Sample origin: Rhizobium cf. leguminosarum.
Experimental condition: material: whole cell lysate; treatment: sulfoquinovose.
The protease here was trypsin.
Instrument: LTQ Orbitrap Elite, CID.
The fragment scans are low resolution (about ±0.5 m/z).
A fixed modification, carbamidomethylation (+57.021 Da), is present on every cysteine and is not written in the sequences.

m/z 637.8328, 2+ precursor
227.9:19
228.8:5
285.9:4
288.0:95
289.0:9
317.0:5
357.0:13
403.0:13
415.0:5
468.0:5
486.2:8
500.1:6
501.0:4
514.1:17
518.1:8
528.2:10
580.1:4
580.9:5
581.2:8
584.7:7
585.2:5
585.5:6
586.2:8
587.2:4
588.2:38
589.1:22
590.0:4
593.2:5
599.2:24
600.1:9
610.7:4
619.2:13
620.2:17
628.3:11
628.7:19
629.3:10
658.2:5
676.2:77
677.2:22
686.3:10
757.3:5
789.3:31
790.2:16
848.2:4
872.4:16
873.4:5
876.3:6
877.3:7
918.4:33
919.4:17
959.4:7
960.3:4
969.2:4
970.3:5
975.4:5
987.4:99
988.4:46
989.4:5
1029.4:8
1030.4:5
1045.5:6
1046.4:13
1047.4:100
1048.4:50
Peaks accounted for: y2 at 288.0; y3 at 403.0; y4 at 518.1; y5 at 589.1; y6 at 676.2; y7 at 789.3; y8 at 918.4; y9 at 1047.4; y10++ at 588.2; b2 at 227.9; b3 at 357.0; b4 at 486.2; b5 at 599.2; b6 at 686.3; b7 at 757.3; b8 at 872.4; b9 at 987.4; y4-H2O at 500.1; y9-H2O at 1029.4; b4-H2O at 468.0; b5-H2O at 581.2; b9-NH3 at 970.3; a9 at 959.4; p-H2O++ at 628.7; y5 isotope at 590.0; b5 isotope at 600.1; y6 isotope at 677.2; y7 isotope at 790.2; b8 isotope at 873.4; y8 isotope at 919.4; b9 isotope at 988.4; y9 isotope at 1048.4
Peptide candidates:
1. VKEEISADDLR - 99%
Calculated monoisotopic mass: 1273.6514 Da | Intensity explained: 79% | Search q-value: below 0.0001 | Measured neutral mass: 1273.651 Da